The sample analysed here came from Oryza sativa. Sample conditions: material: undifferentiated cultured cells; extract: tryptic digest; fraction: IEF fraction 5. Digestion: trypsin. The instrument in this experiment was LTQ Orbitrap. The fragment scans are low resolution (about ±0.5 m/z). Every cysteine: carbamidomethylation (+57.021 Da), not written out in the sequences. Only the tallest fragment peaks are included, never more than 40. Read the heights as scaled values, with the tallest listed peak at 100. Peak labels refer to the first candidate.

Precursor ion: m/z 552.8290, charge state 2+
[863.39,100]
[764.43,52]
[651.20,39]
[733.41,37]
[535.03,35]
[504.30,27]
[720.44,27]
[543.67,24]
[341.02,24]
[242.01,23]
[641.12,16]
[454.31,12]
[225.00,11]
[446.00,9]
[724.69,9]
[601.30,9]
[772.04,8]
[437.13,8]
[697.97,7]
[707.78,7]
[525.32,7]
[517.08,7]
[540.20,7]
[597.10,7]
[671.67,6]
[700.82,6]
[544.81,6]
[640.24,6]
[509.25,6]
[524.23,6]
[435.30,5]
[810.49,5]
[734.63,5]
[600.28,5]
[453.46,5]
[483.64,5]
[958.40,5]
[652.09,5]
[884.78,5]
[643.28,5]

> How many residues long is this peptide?
Its length is 10 residues.

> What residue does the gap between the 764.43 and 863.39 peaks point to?
The spacing of 98.96 matches valine (V), whose residue mass is 99.07.

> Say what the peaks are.
ion	m/z
y5	504.30
y6	651.20
y7	764.43
y8	863.39
b2	242.01
b3	341.02
b4	454.31
b5	601.30
b9	958.40
b2-NH3	225.00
b4-NH3	437.13
b6-H2O	640.24
b6-NH3	641.12
precursor-H2O++	543.67
y6 isotope	652.09

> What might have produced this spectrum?
LQVLFGSNVK
Certainty: very strong
Close rivals: none close

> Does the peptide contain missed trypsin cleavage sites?
No missed cleavages.